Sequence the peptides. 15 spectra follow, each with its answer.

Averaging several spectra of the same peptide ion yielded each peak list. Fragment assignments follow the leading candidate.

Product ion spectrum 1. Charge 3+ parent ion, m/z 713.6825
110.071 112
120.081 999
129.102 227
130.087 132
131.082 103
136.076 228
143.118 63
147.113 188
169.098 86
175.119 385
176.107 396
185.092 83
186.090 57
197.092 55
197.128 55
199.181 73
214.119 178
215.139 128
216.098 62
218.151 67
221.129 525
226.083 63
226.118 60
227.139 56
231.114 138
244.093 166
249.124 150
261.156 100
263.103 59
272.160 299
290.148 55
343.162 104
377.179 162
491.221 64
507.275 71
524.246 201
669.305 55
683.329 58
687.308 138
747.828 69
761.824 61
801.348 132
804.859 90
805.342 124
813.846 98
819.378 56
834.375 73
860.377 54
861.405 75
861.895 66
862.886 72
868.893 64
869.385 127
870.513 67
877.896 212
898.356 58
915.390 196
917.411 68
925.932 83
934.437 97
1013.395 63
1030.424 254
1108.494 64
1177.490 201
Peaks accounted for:
| m/z | ion |
|---|---|
| 147.113 | y1 +K |
| 261.156 | y2 +N |
| 131.082 | y2++ |
| 1108.494 | y9 |
| 834.375 | y16++ |
| 877.896 | y17++ +S |
| 934.437 | y18++ +L |
| 272.160 | b3 +TGL |
| 129.102 | y1-H2O |
| 130.087 | y1-NH3 |
| 868.893 | y17-H2O++ |
| 869.385 | y17-NH3++ |
| 925.932 | y18-NH3++ |
Shortlist:
* TGLLSSSAASGVPQVENLENK with a potassium ion in place of a proton (+37.956 Da) (unlocalised) - 90%

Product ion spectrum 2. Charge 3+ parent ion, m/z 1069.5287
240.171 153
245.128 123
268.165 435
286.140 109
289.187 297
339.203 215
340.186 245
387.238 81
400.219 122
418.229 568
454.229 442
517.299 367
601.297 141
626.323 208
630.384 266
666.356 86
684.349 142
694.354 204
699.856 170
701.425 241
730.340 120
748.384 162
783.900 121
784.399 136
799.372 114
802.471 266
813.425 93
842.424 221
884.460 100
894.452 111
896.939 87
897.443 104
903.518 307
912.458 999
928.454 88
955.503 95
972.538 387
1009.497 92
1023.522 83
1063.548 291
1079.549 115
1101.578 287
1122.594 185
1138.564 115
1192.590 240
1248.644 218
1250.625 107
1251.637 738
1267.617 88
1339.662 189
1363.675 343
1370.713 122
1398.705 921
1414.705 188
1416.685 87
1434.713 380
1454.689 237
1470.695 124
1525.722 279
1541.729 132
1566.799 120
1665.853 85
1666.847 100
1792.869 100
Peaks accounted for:
| m/z | ion |
|---|---|
| 289.187 | y3 +AAK |
| 418.229 | y4 +E |
| 517.299 | y5 +V |
| 630.384 | y6 +L |
| 701.425 | y7 +A |
| 802.471 | y8 +T |
| 903.518 | y9 +T |
| 1063.548 | y10 +C(+57.02) |
| 1192.590 | y11 +E |
| 1339.662 | y12 +F |
| 1454.689 | y13 +D |
| 1525.722 | y14 +A |
| 286.140 | b3 +LDG |
| 694.354 | b7 |
| 912.458 | b9 +FA |
| 1122.594 | b11 +PL |
| 1251.637 | b12 +E |
| 626.323 | b12++ |
| 1398.705 | b13 +F |
| 699.856 | b13++ |
| 748.384 | b14++ +P |
| 1566.799 | b15 +A |
| 783.900 | b15++ |
| 400.219 | y4-H2O |
| 894.452 | b9-H2O |
| 666.356 | a7 |
| 884.460 | a9 |
| 1370.713 | a13 |
| 245.128 | internal-FP |
| 340.186 | internal-PLE |
| 784.399 | b15++ iso1 |
Shortlist:
* LDGASLHFAPLEFPAV(+15.99)ADFEC(+57.02)TTALVEAAK - 99%
Mods: oxidation on V16 and carbamidomethylation on C21
Formula: C145H220N34O46S

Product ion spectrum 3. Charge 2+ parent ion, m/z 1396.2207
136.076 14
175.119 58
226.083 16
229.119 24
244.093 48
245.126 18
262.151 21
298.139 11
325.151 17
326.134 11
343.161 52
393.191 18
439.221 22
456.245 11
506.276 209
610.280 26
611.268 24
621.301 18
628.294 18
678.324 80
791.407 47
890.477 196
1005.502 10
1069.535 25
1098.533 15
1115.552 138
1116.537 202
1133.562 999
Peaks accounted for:
| m/z | ion |
|---|---|
| 175.119 | y1 +R |
| 262.151 | y2 +S |
| 393.191 | y3 +M |
| 506.276 | y4 +L |
| 621.301 | y5 +D |
| 678.324 | y6 +G |
| 791.407 | y7 +L |
| 890.477 | y8 +V |
| 1005.502 | y9 +D |
| 1133.562 | y10 +Q |
| 245.126 | y2-NH3 |
| 1115.552 | y10-H2O |
| 1116.537 | y10-NH3 |
| 229.119 | internal-DL |
| 244.093 | internal-QD |
| 343.161 | internal-QDV |
| 456.245 | internal-QDVL |
| 136.076 | immonium Y |
Shortlist:
* VPM(+15.99)NIVAQRYGASVRQDVLGDLMSR - 85%
Mods: oxidation on M3
Formula: C118H199N37O37S2

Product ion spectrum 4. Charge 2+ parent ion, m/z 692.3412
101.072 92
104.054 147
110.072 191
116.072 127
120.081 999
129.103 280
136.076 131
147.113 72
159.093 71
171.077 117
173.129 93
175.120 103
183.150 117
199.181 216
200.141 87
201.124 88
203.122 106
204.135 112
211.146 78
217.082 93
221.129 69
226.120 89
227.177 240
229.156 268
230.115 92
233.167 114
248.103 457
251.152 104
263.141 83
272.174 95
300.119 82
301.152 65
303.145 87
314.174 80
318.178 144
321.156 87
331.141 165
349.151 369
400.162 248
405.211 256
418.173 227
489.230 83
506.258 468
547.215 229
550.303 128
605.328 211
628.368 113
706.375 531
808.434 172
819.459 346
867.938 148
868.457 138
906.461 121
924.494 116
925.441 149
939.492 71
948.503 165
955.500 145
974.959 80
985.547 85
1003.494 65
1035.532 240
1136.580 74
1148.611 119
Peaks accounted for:
| m/z | ion |
|---|---|
| 147.113 | y1 +K |
| 204.135 | y2 +G |
| 318.178 | y3 +N |
| 405.211 | y4 +S |
| 506.258 | y5 +T |
| 605.328 | y6 +V |
| 706.375 | y7 +T |
| 819.459 | y8 +I |
| 948.503 | y9 +E |
| 1035.532 | y10 +S |
| 1136.580 | y11 +T |
| 248.103 | b2 +(+43.01)-GF |
| 349.151 | b3 +T |
| 129.103 | y1-H2O |
| 301.152 | y3-NH3 |
| 489.230 | y5-NH3 |
| 331.141 | b3-H2O |
| 418.173 | b4-H2O |
| 547.215 | b5-H2O |
| 321.156 | a3 |
| 173.129 | internal-TV-CO |
| 201.124 | internal-TV |
| 217.082 | internal-SE |
| 120.081 | immonium F |
Shortlist:
* (+43.01)-GFTSEITVTSNGK - 99%
Mods: carbamylation on the N-terminus
Formula: C58H94N16O23

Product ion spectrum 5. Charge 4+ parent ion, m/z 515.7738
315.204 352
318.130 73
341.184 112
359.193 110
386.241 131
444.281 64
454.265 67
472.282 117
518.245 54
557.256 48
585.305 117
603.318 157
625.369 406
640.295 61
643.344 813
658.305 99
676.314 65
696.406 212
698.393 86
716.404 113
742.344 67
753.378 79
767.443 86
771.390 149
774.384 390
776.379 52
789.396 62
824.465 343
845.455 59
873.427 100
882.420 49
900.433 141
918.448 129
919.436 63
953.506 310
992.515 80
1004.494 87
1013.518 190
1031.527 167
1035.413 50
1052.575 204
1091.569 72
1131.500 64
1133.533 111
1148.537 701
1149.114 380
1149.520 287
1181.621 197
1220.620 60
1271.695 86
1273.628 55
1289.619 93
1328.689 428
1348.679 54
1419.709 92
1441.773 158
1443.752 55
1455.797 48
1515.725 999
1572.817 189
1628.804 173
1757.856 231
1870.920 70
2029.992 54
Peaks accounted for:
| m/z | ion |
|---|---|
| 315.204 | y3 +PAK |
| 386.241 | y4 +A |
| 625.369 | y7 +PAA |
| 696.406 | y8 +A |
| 767.443 | y9 +A |
| 824.465 | y10 +G |
| 953.506 | y11 +E |
| 1052.575 | y12 +V |
| 1181.621 | y13 +E |
| 1328.689 | y14 +F |
| 1441.773 | y15 +I |
| 359.193 | b4 |
| 472.282 | b5 +I |
| 341.184 | b4-H2O |
| 454.265 | b5-H2O |
| 444.281 | a5 |
Shortlist:
* TGSLIM(+15.99)IFEVEGAAPAAAPAK - 99%
Mods: oxidation on M6
Formula: C92H150N22O29S

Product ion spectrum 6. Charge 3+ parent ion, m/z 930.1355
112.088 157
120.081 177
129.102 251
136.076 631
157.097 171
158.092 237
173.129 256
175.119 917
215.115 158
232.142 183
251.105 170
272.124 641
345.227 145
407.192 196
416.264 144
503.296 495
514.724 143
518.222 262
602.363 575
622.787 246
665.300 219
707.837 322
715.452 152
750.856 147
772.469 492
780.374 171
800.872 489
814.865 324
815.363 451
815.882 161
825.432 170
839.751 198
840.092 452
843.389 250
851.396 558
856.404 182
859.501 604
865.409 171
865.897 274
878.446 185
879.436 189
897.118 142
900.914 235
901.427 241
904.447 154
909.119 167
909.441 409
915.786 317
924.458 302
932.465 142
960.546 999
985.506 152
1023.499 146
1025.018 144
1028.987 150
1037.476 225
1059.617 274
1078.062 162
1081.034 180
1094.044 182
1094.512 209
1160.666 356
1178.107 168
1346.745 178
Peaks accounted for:
| m/z | ion |
|---|---|
| 175.119 | y1 +R |
| 232.142 | y2 +G |
| 345.227 | y3 +L |
| 416.264 | y4 +A |
| 503.296 | y5 +S |
| 602.363 | y6 +V |
| 715.452 | y7 +I |
| 772.469 | y8 +G |
| 859.501 | y9 +S |
| 960.546 | y10 +T |
| 1059.617 | y11 +V |
| 1160.666 | y12 +T |
| 1346.745 | y14 +GE |
| 897.118 | y27+++ |
| 157.097 | b2 +VG |
| 158.092 | y1-NH3 |
| 215.115 | y2-NH3 |
| 129.102 | a2 |
| 924.458 | precursor-NH3+++ |
| 112.088 | immonium R-NH3 |
| 120.081 | immonium F |
| 136.076 | immonium Y |
Shortlist:
* VGDYTVAIGNPFGLGETVTSGIVSALGR plus a potassium ion in place of a proton (+37.956 Da), site not determined - 99%

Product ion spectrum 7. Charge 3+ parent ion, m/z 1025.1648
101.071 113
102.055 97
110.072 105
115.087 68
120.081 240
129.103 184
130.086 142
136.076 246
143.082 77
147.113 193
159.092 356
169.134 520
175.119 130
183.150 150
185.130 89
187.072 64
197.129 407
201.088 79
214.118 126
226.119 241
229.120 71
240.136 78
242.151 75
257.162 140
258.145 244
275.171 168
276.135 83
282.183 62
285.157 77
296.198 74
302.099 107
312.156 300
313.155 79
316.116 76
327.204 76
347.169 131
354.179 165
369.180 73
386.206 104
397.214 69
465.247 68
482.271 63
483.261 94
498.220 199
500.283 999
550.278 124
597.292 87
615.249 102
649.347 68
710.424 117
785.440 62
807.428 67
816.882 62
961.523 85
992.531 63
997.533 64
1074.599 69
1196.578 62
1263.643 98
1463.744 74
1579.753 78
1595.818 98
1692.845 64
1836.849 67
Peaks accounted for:
| m/z | ion |
|---|---|
| 147.113 | y1 +K |
| 275.171 | y2 +Q |
| 500.283 | y4 +PQ |
| 710.424 | y6 +PI |
| 997.533 | y9 +TGE |
| 197.129 | b2 +VP |
| 296.198 | b3 +V |
| 597.292 | b6 +DGE |
| 1196.578 | b12 |
| 129.103 | y1-H2O |
| 130.086 | y1-NH3 |
| 257.162 | y2-H2O |
| 258.145 | y2-NH3 |
| 386.206 | y3-NH3 |
| 482.271 | y4-H2O |
| 483.261 | y4-NH3 |
| 169.134 | a2 |
| 187.072 | internal-GE |
| 201.088 | internal-EA |
| 226.119 | internal-PQ |
| 302.099 | internal-DGE |
| 312.156 | internal-PVD |
| 354.179 | internal-PQQ |
| 369.180 | internal-PVDG |
| 397.214 | internal-GEPI |
| 498.220 | internal-PVDGE |
| 101.071 | immonium Q |
| 102.055 | immonium E |
| 159.092 | immonium W |
| 313.155 | internal-PVD iso1 |
Shortlist:
* VPVDGEITQGEAWLDEAMLTGEPIPQQK with a sodium ion in place of a proton (+21.982 Da); the site is not settled - 90%

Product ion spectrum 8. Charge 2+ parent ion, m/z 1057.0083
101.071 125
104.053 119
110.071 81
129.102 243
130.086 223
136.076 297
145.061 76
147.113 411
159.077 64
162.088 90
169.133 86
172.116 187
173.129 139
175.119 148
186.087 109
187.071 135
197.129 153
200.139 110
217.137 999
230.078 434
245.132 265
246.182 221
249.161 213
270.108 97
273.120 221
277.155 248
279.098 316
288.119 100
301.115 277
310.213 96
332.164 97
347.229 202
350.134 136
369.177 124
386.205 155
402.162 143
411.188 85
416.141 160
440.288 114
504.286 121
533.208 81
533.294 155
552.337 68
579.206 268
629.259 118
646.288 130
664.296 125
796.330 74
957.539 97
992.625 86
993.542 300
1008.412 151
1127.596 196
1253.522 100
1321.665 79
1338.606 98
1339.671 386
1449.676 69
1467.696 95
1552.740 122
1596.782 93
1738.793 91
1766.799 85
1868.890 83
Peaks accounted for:
| m/z | ion |
|---|---|
| 147.113 | y1 +K |
| 246.182 | y2 +V |
| 347.229 | y3 +T |
| 533.294 | y5 +GE |
| 1339.671 | y13 |
| 1596.782 | y15 +EQ |
| 1868.890 | y18 +SGQ |
| 245.132 | b2 +MI |
| 332.164 | b3 +S |
| 646.288 | b6 +GQE |
| 1008.412 | b9 +QPD(+21.98) |
| 1253.522 | b12 +SGT |
| 1766.799 | b17 |
| 129.102 | y1-H2O |
| 130.086 | y1-NH3 |
| 1321.665 | y13-H2O |
| 629.259 | b6-NH3 |
| 217.137 | a2 |
| 1738.793 | a17 |
| 270.108 | internal-GET-H2O |
| 273.120 | internal-SGQ |
| 288.119 | internal-GET |
| 386.205 | internal-ISGQ |
| 402.162 | internal-SGQE |
| 101.071 | immonium Q |
| 104.053 | immonium M |
Shortlist:
* MISGQEQPDSGTITLGETVK with a sodium ion in place of a proton (+21.982 Da) (unlocalised) - 99%

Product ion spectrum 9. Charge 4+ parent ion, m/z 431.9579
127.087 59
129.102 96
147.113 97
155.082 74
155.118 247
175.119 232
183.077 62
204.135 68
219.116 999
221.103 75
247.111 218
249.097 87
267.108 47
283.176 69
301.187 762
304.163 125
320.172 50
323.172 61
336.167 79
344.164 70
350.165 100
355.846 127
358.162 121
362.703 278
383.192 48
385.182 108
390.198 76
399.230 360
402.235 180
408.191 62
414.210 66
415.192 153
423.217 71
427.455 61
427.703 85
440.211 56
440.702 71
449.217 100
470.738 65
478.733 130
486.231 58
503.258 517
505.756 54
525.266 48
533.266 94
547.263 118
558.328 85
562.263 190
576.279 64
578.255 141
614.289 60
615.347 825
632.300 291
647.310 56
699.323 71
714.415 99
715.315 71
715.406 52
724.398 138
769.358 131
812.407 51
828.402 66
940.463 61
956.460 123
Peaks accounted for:
| m/z | ion |
|---|---|
| 175.119 | y1 +R |
| 304.163 | y2 +E |
| 503.258 | y4 +AQ |
| 632.300 | y5 +E |
| 769.358 | y6 +H |
| 385.182 | y6++ |
| 449.217 | y7++ +Q |
| 505.756 | y8++ +L |
| 562.263 | b4 |
| 715.315 | b5 +H(+15.99) |
| 358.162 | b5++ |
| 828.402 | b6 +L |
| 956.460 | b7 +Q |
| 478.733 | b7++ |
| 547.263 | b8++ +H |
| 408.191 | b9+++ +E |
| 414.210 | y3-H2O |
| 415.192 | y3-NH3 |
| 486.231 | y4-NH3 |
| 614.289 | y5-H2O |
| 440.211 | y7-H2O++ |
| 440.702 | y7-NH3++ |
| 427.455 | precursor-H2O++++ |
| 427.703 | precursor-NH3++++ |
Shortlist:
* RFEEH(+15.99)LQHEAQER - 99%
Mods: oxidation on H5
Formula: C72H109N25O25

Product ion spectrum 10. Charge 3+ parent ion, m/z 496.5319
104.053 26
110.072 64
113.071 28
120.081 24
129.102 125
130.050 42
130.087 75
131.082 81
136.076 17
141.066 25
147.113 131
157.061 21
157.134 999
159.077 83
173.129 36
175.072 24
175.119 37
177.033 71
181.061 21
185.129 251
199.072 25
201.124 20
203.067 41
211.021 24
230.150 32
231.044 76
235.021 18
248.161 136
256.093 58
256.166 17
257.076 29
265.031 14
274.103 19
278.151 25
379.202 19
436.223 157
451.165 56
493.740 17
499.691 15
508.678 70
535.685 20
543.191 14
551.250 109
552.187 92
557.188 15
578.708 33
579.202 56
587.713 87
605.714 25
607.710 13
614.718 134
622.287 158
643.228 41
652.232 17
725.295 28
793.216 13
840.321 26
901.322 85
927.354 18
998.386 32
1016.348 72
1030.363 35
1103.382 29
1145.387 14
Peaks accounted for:
| m/z | ion |
|---|---|
| 147.113 | y1 +K |
| 248.161 | y2 +T |
| 379.202 | y3 +M |
| 436.223 | y4 +G |
| 551.250 | y5 +D |
| 622.287 | y6 +A |
| 1030.363 | y7 +C(+305.07) |
| 1145.387 | y8 +D |
| 652.232 | y10++ +AS |
| 185.129 | b2 +AI |
| 256.166 | b3 +A |
| 129.102 | y1-H2O |
| 130.087 | y1-NH3 |
| 230.150 | y2-H2O |
| 607.710 | y9-H2O++ |
| 643.228 | y10-H2O++ |
| 157.134 | a2 |
| 131.082 | internal-AS-CO |
| 141.066 | internal-AS-H2O |
| 159.077 | internal-AS |
| 175.072 | internal-SD-CO |
| 203.067 | internal-SD |
| 256.093 | internal-ASD-H2O |
| 274.103 | internal-ASD |
| 104.053 | immonium M |
Shortlist:
* AIASDC(+305.07)ADGMTK - 99%
Mods: glutathionylation on C6
Formula: C56H94N16O25S3

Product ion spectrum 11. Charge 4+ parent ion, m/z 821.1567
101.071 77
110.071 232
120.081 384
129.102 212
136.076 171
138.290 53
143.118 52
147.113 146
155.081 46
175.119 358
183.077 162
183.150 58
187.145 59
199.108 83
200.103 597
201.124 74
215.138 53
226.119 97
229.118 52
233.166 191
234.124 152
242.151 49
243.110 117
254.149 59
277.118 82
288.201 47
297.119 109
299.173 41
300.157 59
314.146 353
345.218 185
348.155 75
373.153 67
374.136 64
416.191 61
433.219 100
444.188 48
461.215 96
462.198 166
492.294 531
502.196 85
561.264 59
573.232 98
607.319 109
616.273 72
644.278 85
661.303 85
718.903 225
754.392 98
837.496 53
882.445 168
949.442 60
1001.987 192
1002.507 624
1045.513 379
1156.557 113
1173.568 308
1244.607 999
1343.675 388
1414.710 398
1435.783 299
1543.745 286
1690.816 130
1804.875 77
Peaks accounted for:
| m/z | ion |
|---|---|
| 175.119 | y1 +R |
| 288.201 | y2 +L |
| 345.218 | y3 +G |
| 492.294 | y4 +F |
| 607.319 | y5 +D |
| 754.392 | y6 +F |
| 882.445 | y7 +Q |
| 1045.513 | y8 +Y |
| 1173.568 | y9 +Q |
| 1244.607 | y10 +A |
| 1343.675 | y11 +V |
| 1414.710 | y12 +A |
| 1543.745 | y13 +E |
| 1690.816 | y14 +F |
| 1804.875 | y15 +N |
| 433.219 | y7-NH3++ |
| 1156.557 | y9-NH3 |
| 199.108 | internal-TP |
| 200.103 | internal-AQ |
| 201.124 | internal-IS |
| 242.151 | internal-AVA |
| 243.110 | internal-QN |
| 277.118 | internal-FE |
| 299.173 | internal-VAQ |
| 300.157 | internal-EAV |
| 348.155 | internal-FEA |
| 462.198 | internal-NFEA |
| 101.071 | immonium Q |
| 120.081 | immonium F |
| 136.076 | immonium Y |
Shortlist:
* KM(+15.99)TPISGGFANKTQNFEAVAQYQFDFGLR - 95%
Mods: oxidation on M2
Formula: C148H221N39O44S

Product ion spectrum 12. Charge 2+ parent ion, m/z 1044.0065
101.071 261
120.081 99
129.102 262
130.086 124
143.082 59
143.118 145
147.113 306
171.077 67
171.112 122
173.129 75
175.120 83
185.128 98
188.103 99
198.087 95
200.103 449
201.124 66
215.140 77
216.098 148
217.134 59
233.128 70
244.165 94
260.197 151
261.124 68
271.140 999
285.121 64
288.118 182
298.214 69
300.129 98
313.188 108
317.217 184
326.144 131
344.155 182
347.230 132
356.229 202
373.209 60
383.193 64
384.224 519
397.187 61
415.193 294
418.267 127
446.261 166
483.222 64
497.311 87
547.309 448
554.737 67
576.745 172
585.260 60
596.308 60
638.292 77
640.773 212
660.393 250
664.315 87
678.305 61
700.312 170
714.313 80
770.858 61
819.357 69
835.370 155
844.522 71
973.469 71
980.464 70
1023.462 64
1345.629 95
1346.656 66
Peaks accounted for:
| m/z | ion |
|---|---|
| 147.113 | y1 +K |
| 260.197 | y2 +L |
| 347.230 | y3 +S |
| 418.267 | y4 +A |
| 547.309 | y5 +E |
| 660.393 | y6 +I |
| 1345.629 | y12 |
| 216.098 | b2 +NT |
| 344.155 | b3 +Q |
| 415.193 | b4 +A |
| 129.102 | y1-H2O |
| 130.086 | y1-NH3 |
| 664.315 | y12-H2O++ |
| 198.087 | b2-H2O |
| 326.144 | b3-H2O |
| 397.187 | b4-H2O |
| 188.103 | a2 |
| 288.118 | internal-EAS |
| 101.071 | immonium Q |
| 120.081 | immonium F |
Shortlist:
* NTQAVLDGSLDQFIEASLK with a potassium ion in place of a proton (+37.956 Da); the site is not settled - 99%

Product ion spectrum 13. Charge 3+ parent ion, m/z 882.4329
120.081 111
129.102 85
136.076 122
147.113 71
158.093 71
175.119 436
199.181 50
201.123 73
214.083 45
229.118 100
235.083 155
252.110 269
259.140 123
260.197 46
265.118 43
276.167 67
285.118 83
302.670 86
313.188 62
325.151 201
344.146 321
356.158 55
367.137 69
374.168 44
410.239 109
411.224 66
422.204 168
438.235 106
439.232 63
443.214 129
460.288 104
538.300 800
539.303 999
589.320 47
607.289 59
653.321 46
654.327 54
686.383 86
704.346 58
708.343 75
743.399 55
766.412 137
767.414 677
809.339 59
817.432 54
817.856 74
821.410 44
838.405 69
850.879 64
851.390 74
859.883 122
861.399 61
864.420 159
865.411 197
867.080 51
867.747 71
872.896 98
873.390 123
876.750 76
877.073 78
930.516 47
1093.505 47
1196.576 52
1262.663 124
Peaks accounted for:
| m/z | ion |
|---|---|
| 175.119 | y1 +R |
| 276.167 | y2 +T |
| 460.288 | y4 +IA |
| 686.383 | y6 +PE |
| 654.327 | y11++ |
| 252.110 | b2 +NH |
| 367.137 | b3 +D |
| 356.158 | b7++ |
| 873.390 | b17++ |
| 1093.505 | b21++ |
| 158.093 | y1-NH3 |
| 259.140 | y2-NH3 |
| 235.083 | b2-NH3 |
| 876.750 | precursor-NH3+++ |
| 411.224 | internal-PEIA |
| 120.081 | immonium F |
| 136.076 | immonium Y |
| 877.073 | precursor-NH3+++ iso1 |
Shortlist:
* NHDTGVSPVFAGGVE(+43.99)YAITPEIATR - 90%
Mods: carboxylation on E15
Formula: C116H177N31O40

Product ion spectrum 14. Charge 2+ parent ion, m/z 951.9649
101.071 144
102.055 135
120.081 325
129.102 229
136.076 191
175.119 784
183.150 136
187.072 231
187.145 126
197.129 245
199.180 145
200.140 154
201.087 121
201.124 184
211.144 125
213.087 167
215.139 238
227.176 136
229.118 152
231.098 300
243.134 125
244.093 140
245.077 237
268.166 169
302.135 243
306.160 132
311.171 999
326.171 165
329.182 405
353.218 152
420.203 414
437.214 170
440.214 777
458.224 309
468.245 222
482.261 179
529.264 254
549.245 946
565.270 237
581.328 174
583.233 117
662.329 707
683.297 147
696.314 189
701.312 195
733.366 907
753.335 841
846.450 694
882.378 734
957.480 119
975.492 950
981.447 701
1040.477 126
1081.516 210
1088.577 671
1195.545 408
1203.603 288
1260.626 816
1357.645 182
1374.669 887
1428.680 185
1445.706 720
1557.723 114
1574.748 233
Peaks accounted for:
| m/z | ion |
|---|---|
| 175.119 | y1 +R |
| 306.160 | y2 +M |
| 420.203 | y3 +N |
| 549.245 | y4 +E |
| 662.329 | y5 +I |
| 733.366 | y6 +A |
| 846.450 | y7 +L |
| 975.492 | y8 +E |
| 1088.577 | y9 +I |
| 1203.603 | y10 +D |
| 1260.626 | y11 +G |
| 1374.669 | y12 +N |
| 1445.706 | y13 +A |
| 1574.748 | y14 +E |
| 329.182 | b3 +(+43.01)-ALT |
| 458.224 | b4 +E |
| 529.264 | b5 +A |
| 957.480 | y8-H2O |
| 1357.645 | y12-NH3 |
| 1428.680 | y13-NH3 |
| 1557.723 | y14-NH3 |
| 311.171 | b3-H2O |
| 440.214 | b4-H2O |
| 683.297 | b7-NH3 |
| 200.140 | a2 |
| 187.145 | internal-LT-CO |
| 197.129 | internal-LT-H2O |
| 201.087 | internal-EA |
| 201.124 | internal-DI-CO |
| 213.087 | internal-TE-H2O |
| 215.139 | internal-LT |
| 229.118 | internal-DI |
| 231.098 | internal-TE |
| 243.134 | internal-IE |
| 244.093 | internal-EN |
| 302.135 | internal-TEA |
| 102.055 | immonium E |
Shortlist:
* (+43.01)-ALTEANGDIELAIENMR - 99%
Mods: carbamylation on the N-terminus
Formula: C78H131N23O30S

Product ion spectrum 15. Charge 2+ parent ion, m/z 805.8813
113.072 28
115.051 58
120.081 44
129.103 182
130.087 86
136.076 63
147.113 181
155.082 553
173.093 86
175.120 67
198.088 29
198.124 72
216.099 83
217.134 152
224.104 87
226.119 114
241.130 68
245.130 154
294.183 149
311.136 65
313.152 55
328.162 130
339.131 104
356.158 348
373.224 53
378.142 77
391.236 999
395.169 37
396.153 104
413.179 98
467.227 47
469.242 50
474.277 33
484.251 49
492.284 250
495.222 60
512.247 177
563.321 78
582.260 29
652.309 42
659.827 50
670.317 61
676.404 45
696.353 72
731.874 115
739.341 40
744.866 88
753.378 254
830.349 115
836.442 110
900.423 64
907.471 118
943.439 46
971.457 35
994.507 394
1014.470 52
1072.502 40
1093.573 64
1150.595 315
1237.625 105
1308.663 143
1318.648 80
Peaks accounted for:
| m/z | ion |
|---|---|
| 147.113 | y1 +K |
| 294.183 | y2 +F |
| 391.236 | y3 +P |
| 492.284 | y4 +T |
| 563.321 | y5 +A |
| 676.404 | y6 +L |
| 836.442 | y7 +C(+57.02) |
| 907.471 | y8 +A |
| 994.507 | y9 +S |
| 1093.573 | y10 +V |
| 1150.595 | y11 +G |
| 1237.625 | y12 +S |
| 1308.663 | y13 +A |
| 129.103 | y1-H2O |
| 130.087 | y1-NH3 |
| 373.224 | y3-H2O |
| 474.277 | y4-H2O |
| 155.082 | internal-AT-H2O |
| 173.093 | internal-AT |
| 198.088 | internal-ASG-H2O |
| 216.099 | internal-ASG |
| 217.134 | internal-PF-CO |
| 245.130 | internal-PF |
| 120.081 | immonium F |
Shortlist:
* (+100.02)-AMASGVSAC(+57.02)LATPFK - 99%
Mods: succinylation on the N-terminus and carbamidomethylation on C9
Formula: C69H111N17O23S2

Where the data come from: The biological material was derived from Escherichia coli. The spectra were recorded with HCD fragmentation.